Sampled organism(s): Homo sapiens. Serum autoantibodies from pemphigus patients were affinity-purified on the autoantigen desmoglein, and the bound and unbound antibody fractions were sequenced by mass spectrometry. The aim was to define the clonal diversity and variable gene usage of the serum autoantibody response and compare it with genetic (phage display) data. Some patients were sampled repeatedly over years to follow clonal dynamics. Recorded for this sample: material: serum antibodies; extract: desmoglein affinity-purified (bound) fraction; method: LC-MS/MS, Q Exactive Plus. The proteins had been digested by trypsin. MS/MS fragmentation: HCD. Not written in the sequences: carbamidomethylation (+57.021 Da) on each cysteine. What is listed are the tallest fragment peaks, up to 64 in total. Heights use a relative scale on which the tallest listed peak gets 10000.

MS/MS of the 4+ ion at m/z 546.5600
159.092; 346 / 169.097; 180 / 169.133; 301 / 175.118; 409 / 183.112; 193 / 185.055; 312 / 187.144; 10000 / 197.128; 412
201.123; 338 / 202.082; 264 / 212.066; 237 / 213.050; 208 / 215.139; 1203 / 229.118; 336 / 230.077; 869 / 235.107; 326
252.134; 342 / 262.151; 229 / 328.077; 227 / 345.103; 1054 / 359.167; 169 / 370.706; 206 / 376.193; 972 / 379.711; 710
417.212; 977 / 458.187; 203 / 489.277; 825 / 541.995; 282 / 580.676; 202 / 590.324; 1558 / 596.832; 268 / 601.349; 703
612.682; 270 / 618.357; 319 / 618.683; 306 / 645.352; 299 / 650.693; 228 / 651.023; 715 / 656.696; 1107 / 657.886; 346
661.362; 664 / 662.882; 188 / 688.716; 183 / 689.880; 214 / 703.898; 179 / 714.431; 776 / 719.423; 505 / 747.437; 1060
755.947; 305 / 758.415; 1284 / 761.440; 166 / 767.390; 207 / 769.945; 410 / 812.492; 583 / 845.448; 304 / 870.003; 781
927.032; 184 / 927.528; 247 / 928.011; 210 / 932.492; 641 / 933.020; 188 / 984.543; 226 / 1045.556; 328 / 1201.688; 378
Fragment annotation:
ion	m/z
y1+ +R	175.118
y2+ +S	262.151
y3+ +N	376.193
y4+ +I	489.277
y17++	927.528
b2+ +TL	215.139
y3-NH3+	359.167
b2-H2O+	197.128
a2+	187.144
Possible peptides:
#1 TLDN(+0.98)DILLIKLSSPAVINSR, 55%
#2 TLDNDILLIKLSSPAVINSR at M+1, 35%
Either deamidation, or the instrument picked a heavier isotope.
Protein match: Trypsin-2 (PRSS2, P07478)
Species: Homo sapiens